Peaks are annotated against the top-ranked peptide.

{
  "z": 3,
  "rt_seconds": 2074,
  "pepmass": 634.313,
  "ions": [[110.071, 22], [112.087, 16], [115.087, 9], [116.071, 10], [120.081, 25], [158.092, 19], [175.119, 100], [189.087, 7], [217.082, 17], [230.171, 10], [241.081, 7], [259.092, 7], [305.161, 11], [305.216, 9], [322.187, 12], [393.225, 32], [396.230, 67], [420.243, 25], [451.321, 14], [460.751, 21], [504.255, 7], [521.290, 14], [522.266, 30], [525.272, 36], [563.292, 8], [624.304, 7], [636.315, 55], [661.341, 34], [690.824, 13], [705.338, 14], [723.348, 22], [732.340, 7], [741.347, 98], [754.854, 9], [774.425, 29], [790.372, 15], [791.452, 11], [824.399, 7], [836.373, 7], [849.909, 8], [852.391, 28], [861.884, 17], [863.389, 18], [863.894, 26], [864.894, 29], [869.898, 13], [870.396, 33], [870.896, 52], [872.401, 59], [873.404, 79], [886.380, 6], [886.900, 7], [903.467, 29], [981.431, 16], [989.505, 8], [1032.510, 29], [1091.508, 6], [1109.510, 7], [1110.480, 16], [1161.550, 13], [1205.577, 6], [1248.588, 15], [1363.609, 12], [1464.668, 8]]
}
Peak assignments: y1 +R 175.119 | y2 +F 322.187 | y3 +A 393.225 | y4 +E 522.266 | y6 +IR 791.452 | y6^2 396.230 | y7^2 +E 460.751 | y8^2 +E 525.272 | y11^2 +DSE 690.824 | y12^2 +T 741.347 | b1 +[+304.2071]-D 420.243 | b2 +T 521.290 | b3 +D 636.315 | b4 +S 723.348 | b5 +E 852.391 | b6 +E 981.431 | b7 +E 1110.480 | b10^2 +IRE 754.854 | b11^2 +A 790.372 | y1-17 158.092 | y2-17 305.161 | y4-18 504.255 | y5-17 661.341 | y6-17 774.425 | y7-17 903.467 | y8-17 1032.510 | y9-17 1161.550 | y10-17 1248.588 | y10-18^2 624.304 | y11-17 1363.609 | y12-17 1464.668 | y12-18^2 732.340 | b4-18 705.338 | a5 824.399 | internal TD-28 189.087 | internal TD 217.082 | internal EE-18 241.081 | internal EE 259.092 | imm. R-17 112.087 | imm. F 120.081 | cleaved tag 305.216
Rank 1: [+304.2071]-DTDSEEEIREAFR - near certain, 99%
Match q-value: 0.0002 | Source protein: Calmodulin-1 (CALM1, P0DP23) | Residues: 79-91 | Neutral mass: 1899.917 Da | Stretches of unproven order: I8-R9

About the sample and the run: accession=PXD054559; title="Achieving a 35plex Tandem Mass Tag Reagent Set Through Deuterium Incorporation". Taxonomy: Homo sapiens. Recorded for this sample: material: cells. Digestion was done with trypsin. Method used for fragmentation: HCD.